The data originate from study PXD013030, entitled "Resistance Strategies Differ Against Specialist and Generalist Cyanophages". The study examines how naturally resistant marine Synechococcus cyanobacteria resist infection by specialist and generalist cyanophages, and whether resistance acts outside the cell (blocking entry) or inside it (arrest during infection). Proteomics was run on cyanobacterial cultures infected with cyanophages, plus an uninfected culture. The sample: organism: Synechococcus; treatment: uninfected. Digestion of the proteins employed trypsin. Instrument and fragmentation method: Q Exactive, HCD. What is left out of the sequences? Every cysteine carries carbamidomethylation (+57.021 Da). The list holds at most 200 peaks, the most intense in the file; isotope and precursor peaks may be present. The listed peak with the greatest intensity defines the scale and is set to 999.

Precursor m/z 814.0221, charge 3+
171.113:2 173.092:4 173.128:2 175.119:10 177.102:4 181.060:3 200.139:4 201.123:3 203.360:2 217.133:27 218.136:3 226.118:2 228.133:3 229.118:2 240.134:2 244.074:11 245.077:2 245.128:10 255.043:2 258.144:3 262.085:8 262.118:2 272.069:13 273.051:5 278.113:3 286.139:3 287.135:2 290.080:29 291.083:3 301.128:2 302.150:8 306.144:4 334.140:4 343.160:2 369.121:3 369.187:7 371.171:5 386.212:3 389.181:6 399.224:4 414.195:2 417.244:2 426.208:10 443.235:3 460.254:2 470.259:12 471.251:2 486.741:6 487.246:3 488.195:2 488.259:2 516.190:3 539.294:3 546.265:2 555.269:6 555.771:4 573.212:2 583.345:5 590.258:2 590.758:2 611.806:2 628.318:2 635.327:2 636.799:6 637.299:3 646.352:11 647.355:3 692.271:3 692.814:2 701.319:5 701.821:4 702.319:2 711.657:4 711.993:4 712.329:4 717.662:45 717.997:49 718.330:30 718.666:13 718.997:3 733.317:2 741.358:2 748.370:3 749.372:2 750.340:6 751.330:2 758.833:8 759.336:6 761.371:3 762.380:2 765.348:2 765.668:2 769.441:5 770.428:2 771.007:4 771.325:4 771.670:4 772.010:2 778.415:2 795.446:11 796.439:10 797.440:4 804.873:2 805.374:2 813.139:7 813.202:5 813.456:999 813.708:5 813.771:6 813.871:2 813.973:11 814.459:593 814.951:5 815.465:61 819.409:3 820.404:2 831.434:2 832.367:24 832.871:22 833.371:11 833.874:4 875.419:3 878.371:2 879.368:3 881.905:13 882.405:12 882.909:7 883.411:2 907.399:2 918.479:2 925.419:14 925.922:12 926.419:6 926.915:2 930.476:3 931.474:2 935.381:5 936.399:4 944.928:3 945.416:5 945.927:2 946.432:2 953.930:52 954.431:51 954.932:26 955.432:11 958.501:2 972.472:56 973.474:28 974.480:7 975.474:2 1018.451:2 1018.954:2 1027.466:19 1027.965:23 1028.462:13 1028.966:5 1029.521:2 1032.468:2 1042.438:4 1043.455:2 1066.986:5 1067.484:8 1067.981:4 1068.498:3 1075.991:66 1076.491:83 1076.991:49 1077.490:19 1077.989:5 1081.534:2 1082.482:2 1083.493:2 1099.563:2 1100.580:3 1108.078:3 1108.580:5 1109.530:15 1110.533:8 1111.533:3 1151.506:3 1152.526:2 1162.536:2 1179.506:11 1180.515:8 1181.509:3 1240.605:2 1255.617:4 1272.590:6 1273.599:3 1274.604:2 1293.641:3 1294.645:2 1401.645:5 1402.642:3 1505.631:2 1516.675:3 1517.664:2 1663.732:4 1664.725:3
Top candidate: ECPFGSVFDEYHPNDSAALER
Probability correct: 99%
Other candidates: nothing close
Modifications: only the fixed ones
Calculated mass: 2439.0437 Da
Matched intensity: 34%
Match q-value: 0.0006
Order not shown by the fragments: S16-A18, L19-E20
Peak annotations: 175.119 [y(1)]; 217.133 [int. PF-CO]; 218.136 [int. PF-CO isotope]; 245.077 [int. DE]; 245.128 [int. PF]; 262.085 [a(2)]; 272.069 [b(2)-H2O]; 287.135 [y(2)-NH3]; 290.080 [b(2)]; 291.083 [b(2) isotope]; 301.128 [int. YH]; 302.150 [int. PFG]; 369.121 [b(3)-H2O]; 389.181 [int. PFGS]; 417.244 [y(3)]; 471.251 [y(4)-NH3]; 486.741 [y(9)^2]; 487.246 [y(9)^2 isotope]; 516.190 [b(4)-H2O]; 546.265 [y(10)-H2O^2]; 555.269 [y(10)^2]; 555.771 [y(10)^2 isotope]; 573.212 [b(5)-H2O]; 636.799 [y(11)^2]; 637.299 [y(11)^2 isotope]; 646.352 [y(6)]; 647.355 [y(6) isotope]; 692.814 [y(12)-NH3^2]; 701.319 [y(12)^2]; 701.821 [y(12)^2 isotope]; 702.319 [y(12)^2 2nd isotope]; 717.662 [y(19)^3]; 717.997 [y(19)^3 isotope]; 718.330 [y(19)^3 2nd isotope]; 718.666 [y(19)^3 3rd isotope]; 758.833 [y(13)^2]; 759.336 [y(13)^2 isotope]; 761.371 [y(7)]; 762.380 [y(7) isotope]; 771.007 [y(20)^3]; 832.367 [y(14)^2]; 832.871 [y(14)^2 isotope]; 833.371 [y(14)^2 2nd isotope]; 833.874 [y(14)^2 3rd isotope]; 875.419 [y(8)]; 881.905 [y(15)^2]; 882.405 [y(15)^2 isotope]; 882.909 [y(15)^2 2nd isotope]; 883.411 [y(15)^2 3rd isotope]; 925.419 [y(16)^2]; 925.922 [y(16)^2 isotope]; 926.419 [y(16)^2 2nd isotope]; 926.915 [y(16)^2 3rd isotope]; 944.928 [y(17)-H2O^2]; 945.416 [y(17)-NH3^2]; 953.930 [y(17)^2]; 954.431 [y(17)^2 isotope]; 954.932 [y(17)^2 2nd isotope]; 955.432 [y(17)^2 3rd isotope]; 972.472 [y(9)]; 973.474 [y(9) isotope]; 974.480 [y(9) 2nd isotope]; 1018.451 [y(18)-H2O^2]; 1018.954 [y(18)-H2O^2 isotope]; 1027.466 [y(18)^2]; 1027.965 [y(18)^2 isotope]; 1028.462 [y(18)^2 2nd isotope]; 1028.966 [y(18)^2 3rd isotope]; 1066.986 [y(19)-H2O^2]; 1067.484 [y(19)-NH3^2]; 1067.981 [y(19)-NH3^2 isotope]; 1075.991 [y(19)^2]; 1076.491 [y(19)^2 isotope]; 1076.991 [y(19)^2 2nd isotope]; 1077.490 [y(19)^2 3rd isotope]; 1109.530 [y(10)]; 1110.533 [y(10) isotope]; 1111.533 [y(10) 2nd isotope]; 1272.590 [y(11)]; 1273.599 [y(11) isotope]; 1274.604 [y(11) 2nd isotope]; 1401.645 [y(12)]; 1402.642 [y(12) isotope]; 1516.675 [y(13)]; 1663.732 [y(14)]; 1664.725 [y(14) isotope]